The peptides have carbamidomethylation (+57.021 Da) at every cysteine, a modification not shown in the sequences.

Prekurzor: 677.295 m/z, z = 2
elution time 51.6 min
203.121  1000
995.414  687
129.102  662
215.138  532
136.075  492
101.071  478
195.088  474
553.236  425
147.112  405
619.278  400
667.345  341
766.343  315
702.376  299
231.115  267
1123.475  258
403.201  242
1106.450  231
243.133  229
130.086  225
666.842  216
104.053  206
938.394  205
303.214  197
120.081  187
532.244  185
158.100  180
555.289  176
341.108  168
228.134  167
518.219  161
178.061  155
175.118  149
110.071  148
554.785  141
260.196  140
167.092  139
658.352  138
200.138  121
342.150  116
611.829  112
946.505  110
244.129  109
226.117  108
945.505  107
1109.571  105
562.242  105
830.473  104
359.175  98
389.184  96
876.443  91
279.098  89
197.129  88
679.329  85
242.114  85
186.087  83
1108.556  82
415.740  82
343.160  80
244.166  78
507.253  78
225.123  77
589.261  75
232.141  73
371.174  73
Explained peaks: 101.071 immonium Q, 104.053 immonium M, 120.081 immonium F, 175.118 y1, 203.121 a2, 231.115 b2, 232.141 y2, 342.150 b3-NH3, 359.175 b3, 403.201 y4, 532.244 y5, 553.236 y11-H2O^2, 562.242 y11^2, 619.278 y6, 766.343 y7, 938.394 y9, 995.414 y10, 1106.450 y11-NH3, 1123.475 y11
Rank 1: MVQGGDFSEGNGR
Match probability: 99%
Lower-ranked matches: none close
Calculated mass: 1352.5779 Da; Share of listed intensity explained: 42%; Cleavages seen: 9 of 12; Source protein: Peptidyl-prolyl cis-trans isomerase G (PPIG, Q13427); Protein positions: 73-85; Protein's organism: Homo sapiens; Measured neutral mass: 1352.575 Da; Order not shown by the fragments: M1-V2, G5-D6, G10-N11

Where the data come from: The sample was taken from Homo sapiens. Experimental condition: strain: K562; treatment: none (nuclear proteome); extract: nuclear extract, FASP digest; method: label-free, UPS2 spike-in. Precursors were fragmented using HCD.